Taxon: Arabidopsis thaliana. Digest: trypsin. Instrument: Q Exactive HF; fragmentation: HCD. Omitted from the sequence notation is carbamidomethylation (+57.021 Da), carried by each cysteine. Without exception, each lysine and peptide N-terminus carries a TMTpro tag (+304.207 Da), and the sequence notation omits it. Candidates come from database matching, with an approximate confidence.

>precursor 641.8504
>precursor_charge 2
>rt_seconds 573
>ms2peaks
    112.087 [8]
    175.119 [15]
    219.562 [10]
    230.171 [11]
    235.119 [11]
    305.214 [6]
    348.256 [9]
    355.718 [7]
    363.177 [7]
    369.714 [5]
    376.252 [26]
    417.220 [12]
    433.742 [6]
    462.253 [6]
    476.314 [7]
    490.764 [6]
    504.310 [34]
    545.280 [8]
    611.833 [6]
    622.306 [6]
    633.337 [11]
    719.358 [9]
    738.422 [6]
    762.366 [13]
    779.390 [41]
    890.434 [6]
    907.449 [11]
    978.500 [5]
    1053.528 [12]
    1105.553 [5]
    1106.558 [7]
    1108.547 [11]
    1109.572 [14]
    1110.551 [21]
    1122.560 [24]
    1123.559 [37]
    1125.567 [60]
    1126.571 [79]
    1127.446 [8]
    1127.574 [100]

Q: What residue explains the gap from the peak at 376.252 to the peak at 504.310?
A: Measured gap 128.058 versus residue mass 128.059: a match to glutamine (Q).

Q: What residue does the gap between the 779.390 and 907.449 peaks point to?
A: The gap comes to 128.059. The residue that fits is glutamine (Q), residue mass 128.059.

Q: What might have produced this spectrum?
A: AQPHQGGAGR
Est. probability: 99%
Runners-up: none

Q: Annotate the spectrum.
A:
175.12: y(1)
417.22: y(5)
545.28: y(6)
779.39: y(8)
907.45: y(9)
376.25: b(1)
504.31: b(2)
738.42: b(4)
433.74: b(5)^2+
462.25: b(6)^2+
490.76: b(7)^2+
762.37: y(8)-NH3
348.26: a(1)
476.31: a(2)
633.34: precursor-NH3^2+
363.18: int(QPH)
112.09: immonium R-NH3
305.21: tag ion